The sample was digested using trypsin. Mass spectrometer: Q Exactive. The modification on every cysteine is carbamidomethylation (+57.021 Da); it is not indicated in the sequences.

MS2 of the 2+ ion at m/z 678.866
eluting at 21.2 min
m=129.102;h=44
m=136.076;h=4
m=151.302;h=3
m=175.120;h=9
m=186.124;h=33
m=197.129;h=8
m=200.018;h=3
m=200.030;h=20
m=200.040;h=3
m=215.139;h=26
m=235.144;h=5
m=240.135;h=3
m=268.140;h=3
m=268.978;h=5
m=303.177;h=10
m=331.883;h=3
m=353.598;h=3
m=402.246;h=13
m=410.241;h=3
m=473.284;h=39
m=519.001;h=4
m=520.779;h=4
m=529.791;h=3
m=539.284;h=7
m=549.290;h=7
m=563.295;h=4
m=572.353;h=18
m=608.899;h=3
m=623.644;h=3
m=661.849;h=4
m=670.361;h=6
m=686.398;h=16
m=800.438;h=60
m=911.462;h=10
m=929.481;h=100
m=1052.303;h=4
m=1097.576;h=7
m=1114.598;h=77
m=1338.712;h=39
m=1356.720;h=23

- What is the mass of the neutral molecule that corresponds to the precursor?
  The calculation (m/z − 1.00728) × 2 returns 1355.717 Da.

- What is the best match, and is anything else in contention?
  EIGKENNVAVQR
Reliability: high
Alternative assignments: none found

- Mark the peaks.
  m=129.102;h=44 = ?
m=136.076;h=4 = ?
m=151.302;h=3 = ?
m=175.120;h=9 = y1+
m=186.124;h=33 = int GK
m=197.129;h=8 = ?
m=200.018;h=3 = ?
m=200.030;h=20 = ?
m=200.040;h=3 = ?
m=215.139;h=26 = a2+
m=235.144;h=5 = ?
m=240.135;h=3 = ?
m=268.140;h=3 = ?
m=268.978;h=5 = ?
m=303.177;h=10 = y2+
m=331.883;h=3 = ?
m=353.598;h=3 = ?
m=402.246;h=13 = y3+
m=410.241;h=3 = b4-H2O+
m=473.284;h=39 = y4+
m=519.001;h=4 = ?
m=520.779;h=4 = y9-NH3++
m=529.791;h=3 = ?
m=539.284;h=7 = b5-H2O+
m=549.290;h=7 = y10-NH3++
m=563.295;h=4 = ?
m=572.353;h=18 = y5+
m=608.899;h=3 = ?
m=623.644;h=3 = ?
m=661.849;h=4 = ?
m=670.361;h=6 = ?
m=686.398;h=16 = y6+
m=800.438;h=60 = y7+
m=911.462;h=10 = y8-H2O+
m=929.481;h=100 = y8+
m=1052.303;h=4 = ?
m=1097.576;h=7 = y10-NH3+
m=1114.598;h=77 = y10+
m=1338.712;h=39 = ?
m=1356.720;h=23 = precursor+

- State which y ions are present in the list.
  y1, y2, y3, y4, y5, y6, y7, y8 and y10.

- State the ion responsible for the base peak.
  m/z: 929.481 | Ion: y8+ | Description: the last 8 residues (ENNVAVQR), charge 1+